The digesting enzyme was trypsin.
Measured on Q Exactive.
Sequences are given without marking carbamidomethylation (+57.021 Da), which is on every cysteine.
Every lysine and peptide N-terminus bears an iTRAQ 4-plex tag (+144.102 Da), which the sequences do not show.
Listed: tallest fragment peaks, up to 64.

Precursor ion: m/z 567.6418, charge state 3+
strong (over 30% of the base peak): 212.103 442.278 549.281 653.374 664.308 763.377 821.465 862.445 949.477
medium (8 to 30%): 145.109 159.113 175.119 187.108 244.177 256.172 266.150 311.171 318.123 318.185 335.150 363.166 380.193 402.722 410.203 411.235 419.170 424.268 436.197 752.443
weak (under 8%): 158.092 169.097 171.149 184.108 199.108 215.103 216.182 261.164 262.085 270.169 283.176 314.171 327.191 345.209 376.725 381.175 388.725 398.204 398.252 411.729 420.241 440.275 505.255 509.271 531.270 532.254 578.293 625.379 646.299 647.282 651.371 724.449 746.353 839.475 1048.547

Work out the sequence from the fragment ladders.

For the precursor at m/z 567.6418 in charge state 3+, the neutral mass is 1699.904 Da.

Stepping through the y ions from the C-terminus, beginning from water plus a proton (19.018):
y1 175.119: +156.101 = R
y2 335.150: +160.031 = C(+57.02)
y3 436.197: +101.047 = T
y4 549.281: +113.084 = L/I
y5 664.308: +115.027 = D
y6 763.377: +99.069 = V
y7 862.445: +99.068 = V
y8 949.477: +87.032 = S
y9 1048.547: +99.070 = V
Last y -> MH+ (whole peptide): 652.36 = residues not identified by this step

The b series is read from the N-terminus and starts from a proton (1.007):
b1 244.177: +243.170 = V with the terminal +144.10
b3 442.278: +198.101 = a gap (could be P + T, in either order)
b5 653.374: +211.096 = a gap (could be N + P, in either order)
b6 752.443: +99.069 = V
b7 839.475: +87.032 = S

So far the sequence reads V[gap 198.101][gap 211.096]VSVVDLTCR, with masses in place of the unread parts. Read L as L or I.

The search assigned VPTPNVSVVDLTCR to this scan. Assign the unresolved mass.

- PT: calculated 198.100, observed 198.101
- PN: calculated 211.096, observed 211.096
Peptide mass: 1699.905 Da (calculated).

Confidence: 99%
Fragment matches:
m/z 763.377: y6
m/z 653.374: b5
m/z 664.308: y5
m/z 549.281: y4
m/z 442.278: b3
m/z 949.477: y8
m/z 212.103: int PN
m/z 821.465: b7-H2O
m/z 862.445: y7
m/z 424.268: b3-H2O
m/z 436.197: y3
m/z 410.203: int PTPN
m/z 244.177: b1
m/z 318.123: y2-NH3
m/z 175.119: y1
m/z 159.113: int VS-CO
m/z 419.170: y3-NH3
m/z 187.108: int VS
m/z 335.150: y2
m/z 752.443: b6
m/z 145.109: tag ion
m/z 311.171: int PNV
m/z 839.475: b7
m/z 262.085: int TC
m/z 647.282: y5-NH3
m/z 169.097: int VS-H2O
m/z 216.182: a1
m/z 509.271: int PTPNV
m/z 532.254: y4-NH3
m/z 531.270: y4-H2O
m/z 215.103: int VD
m/z 199.108: int PT
m/z 1048.547: y9
m/z 724.449: a6
m/z 158.092: y1-NH3
m/z 398.204: int PNVS
m/z 646.299: y5-H2O
m/z 184.108: int PN-CO
m/z 625.379: a5
m/z 314.171: int VVD
m/z 746.353: y6-NH3